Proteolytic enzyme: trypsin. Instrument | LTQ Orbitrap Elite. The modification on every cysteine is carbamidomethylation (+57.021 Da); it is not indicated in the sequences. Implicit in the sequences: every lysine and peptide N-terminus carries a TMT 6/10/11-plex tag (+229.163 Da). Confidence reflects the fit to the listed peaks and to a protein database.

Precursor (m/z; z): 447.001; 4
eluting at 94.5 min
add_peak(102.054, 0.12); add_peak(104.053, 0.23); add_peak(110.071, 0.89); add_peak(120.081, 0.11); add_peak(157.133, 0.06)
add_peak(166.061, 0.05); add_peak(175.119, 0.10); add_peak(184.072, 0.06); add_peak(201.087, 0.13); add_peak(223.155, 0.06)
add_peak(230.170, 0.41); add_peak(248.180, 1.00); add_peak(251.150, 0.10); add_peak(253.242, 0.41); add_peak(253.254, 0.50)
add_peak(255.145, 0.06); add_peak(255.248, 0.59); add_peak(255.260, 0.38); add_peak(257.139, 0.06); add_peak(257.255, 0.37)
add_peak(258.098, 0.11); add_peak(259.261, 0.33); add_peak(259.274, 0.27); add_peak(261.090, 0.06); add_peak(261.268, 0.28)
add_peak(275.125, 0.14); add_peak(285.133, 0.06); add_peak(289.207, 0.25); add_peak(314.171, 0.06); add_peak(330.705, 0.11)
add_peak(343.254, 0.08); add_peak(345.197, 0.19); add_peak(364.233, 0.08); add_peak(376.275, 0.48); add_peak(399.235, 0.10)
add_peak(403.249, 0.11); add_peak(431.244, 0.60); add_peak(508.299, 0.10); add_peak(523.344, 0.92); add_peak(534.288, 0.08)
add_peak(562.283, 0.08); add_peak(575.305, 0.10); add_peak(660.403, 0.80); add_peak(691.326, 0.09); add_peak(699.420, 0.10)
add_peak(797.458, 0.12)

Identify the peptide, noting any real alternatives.
NSMEALIHHFK
Confidence: 99%

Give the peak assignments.
102.054 -> imm(E); 104.053 -> imm(M); 110.071 -> imm(H); 120.081 -> imm(F); 201.087 -> int. EA; 223.155 -> int. IH-CO; 230.170 -> tag ion; 251.150 -> int. IH; 257.139 -> int. HF-CO; 261.090 -> int. ME; 275.125 -> int. HH; 285.133 -> int. HF; 314.171 -> int. EAL; 330.705 -> y3²⁺; 364.233 -> int. LIH; 376.275 -> y1; 399.235 -> y4²⁺; 403.249 -> a2; 431.244 -> b2; 523.344 -> y2; 534.288 -> a3; 562.283 -> b3; 660.403 -> y3; 691.326 -> b4; 797.458 -> y4

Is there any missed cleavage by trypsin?
There are none.